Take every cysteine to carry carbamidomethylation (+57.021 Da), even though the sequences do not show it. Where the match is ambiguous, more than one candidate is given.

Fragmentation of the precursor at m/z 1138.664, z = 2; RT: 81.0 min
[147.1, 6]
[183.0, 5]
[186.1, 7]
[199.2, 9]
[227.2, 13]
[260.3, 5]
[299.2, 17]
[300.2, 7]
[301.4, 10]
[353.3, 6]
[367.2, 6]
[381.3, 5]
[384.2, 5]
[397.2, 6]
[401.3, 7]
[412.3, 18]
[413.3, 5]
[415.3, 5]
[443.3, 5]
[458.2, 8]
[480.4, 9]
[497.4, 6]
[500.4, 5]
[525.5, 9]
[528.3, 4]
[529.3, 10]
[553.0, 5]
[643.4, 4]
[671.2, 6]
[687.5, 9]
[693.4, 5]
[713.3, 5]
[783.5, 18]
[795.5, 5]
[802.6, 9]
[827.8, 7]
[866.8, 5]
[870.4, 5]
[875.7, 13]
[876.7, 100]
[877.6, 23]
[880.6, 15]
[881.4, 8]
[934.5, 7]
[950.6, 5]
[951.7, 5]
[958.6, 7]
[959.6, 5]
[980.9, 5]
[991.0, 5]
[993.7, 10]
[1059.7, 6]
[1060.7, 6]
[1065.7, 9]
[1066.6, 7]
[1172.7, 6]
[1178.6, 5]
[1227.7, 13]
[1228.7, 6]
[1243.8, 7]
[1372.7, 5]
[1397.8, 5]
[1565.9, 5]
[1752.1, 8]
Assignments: 147.1 = y1, 260.3 = y2, 687.5 = y6, 802.6 = y7, 958.6 = y9, 1059.7 = y10, 1172.7 = y11, 1243.8 = y12, 1752.1 = y17, 876.7 = y17^2, 227.2 = b2, 412.3 = b4, 525.5 = b5, 199.2 = a2, 497.4 = a5, 413.3 = b4 isotope, 959.6 = y9 isotope
Proposed peptides: {"LLGQLPPSVQALTGVDLSQVLK": "99%"}
Calculated monoisotopic mass: 2275.3151 Da
Backbone bonds with an ion: 11 of 21
Residues the ladder does not order: G3-Q4, P6-Q10, G14-V15, L17-V20

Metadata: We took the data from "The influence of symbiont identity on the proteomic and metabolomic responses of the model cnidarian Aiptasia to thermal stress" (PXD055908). The sample was taken from Exaiptasia diaphana. Sample details: material: host tissue fraction (symbionts removed). The digest was prepared with trypsin. Which instrument and fragmentation? Orbitrap Fusion Lumos and HCD. Expect fragment mass errors of up to 0.5 m/z.